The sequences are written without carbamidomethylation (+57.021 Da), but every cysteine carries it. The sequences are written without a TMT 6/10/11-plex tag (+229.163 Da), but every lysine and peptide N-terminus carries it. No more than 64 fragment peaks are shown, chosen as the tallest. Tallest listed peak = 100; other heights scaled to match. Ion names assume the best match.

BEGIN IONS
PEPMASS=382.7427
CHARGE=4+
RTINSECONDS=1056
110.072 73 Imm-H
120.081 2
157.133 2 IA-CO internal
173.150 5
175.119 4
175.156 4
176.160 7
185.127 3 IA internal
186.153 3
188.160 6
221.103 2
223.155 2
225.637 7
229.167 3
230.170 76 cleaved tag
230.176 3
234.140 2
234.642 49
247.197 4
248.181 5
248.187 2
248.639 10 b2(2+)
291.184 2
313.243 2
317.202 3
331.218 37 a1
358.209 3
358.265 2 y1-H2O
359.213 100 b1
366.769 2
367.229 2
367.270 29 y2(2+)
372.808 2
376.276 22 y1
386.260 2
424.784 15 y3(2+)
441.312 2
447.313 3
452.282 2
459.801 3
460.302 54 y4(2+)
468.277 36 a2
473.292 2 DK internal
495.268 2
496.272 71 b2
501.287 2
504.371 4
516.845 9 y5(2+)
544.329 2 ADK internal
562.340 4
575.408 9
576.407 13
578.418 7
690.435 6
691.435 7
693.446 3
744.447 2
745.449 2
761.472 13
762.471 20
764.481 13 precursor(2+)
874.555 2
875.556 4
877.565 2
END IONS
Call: EHIADKK
Confidence: 0.95
Other possibilities: nothing close
Mods: only the fixed ones | Theoretical neutral mass: 1526.9389 Da | Error: +1.8 ppm | Bonds covered: 6 of 6 | From protein: Glycerol-3-phosphate acyltransferase 3 (GPAT3, Q53EU6) | Position in protein: 288-294 | Measured neutral mass: 1526.942 Da | Residues whose order the peaks leave open: none

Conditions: Biological source: Homo sapiens. Sample details: run type: fraction series; material: cells; fraction: 4. The proteins underwent trypsin digestion. These are HCD spectra acquired on Q Exactive HF.